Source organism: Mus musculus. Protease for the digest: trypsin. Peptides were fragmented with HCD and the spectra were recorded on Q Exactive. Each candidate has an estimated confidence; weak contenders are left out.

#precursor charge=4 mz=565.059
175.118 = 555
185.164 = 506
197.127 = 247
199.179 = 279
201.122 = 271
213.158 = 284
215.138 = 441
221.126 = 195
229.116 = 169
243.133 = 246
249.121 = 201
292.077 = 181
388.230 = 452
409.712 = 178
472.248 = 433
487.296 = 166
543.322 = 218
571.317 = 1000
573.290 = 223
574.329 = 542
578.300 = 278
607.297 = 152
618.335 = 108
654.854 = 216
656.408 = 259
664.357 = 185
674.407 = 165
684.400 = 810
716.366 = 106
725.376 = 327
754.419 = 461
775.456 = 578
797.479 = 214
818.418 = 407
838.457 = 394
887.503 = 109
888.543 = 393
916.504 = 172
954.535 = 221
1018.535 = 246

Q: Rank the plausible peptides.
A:
1. RSEVVILFSAHSLPM[+15.9949]SVVNR - 0.99

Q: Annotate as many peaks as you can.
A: y1 175.118 | y3 388.230 | y4 487.296 | y5 574.329 | y7 818.418 | y7^2 409.712 | y9 1018.535 | y10^2 578.300 | b4 472.248 | b5 571.317 | b6 684.400 | b7 797.479 | y7-64 754.419 | y9-64 954.535 | b12-18^2 654.854 | a5 543.322 | a6 656.408 | int. VI-28 185.164 | int. SL 201.122 | int. VI 213.158 | int. EV 229.116

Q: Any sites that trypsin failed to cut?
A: 1, located after R1.

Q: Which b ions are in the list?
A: b4, b5, b6 and b7.

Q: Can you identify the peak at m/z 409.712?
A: Peak m/z 409.712 -> y7^2: the last 7 residues (PMSVVNR), charge 2+.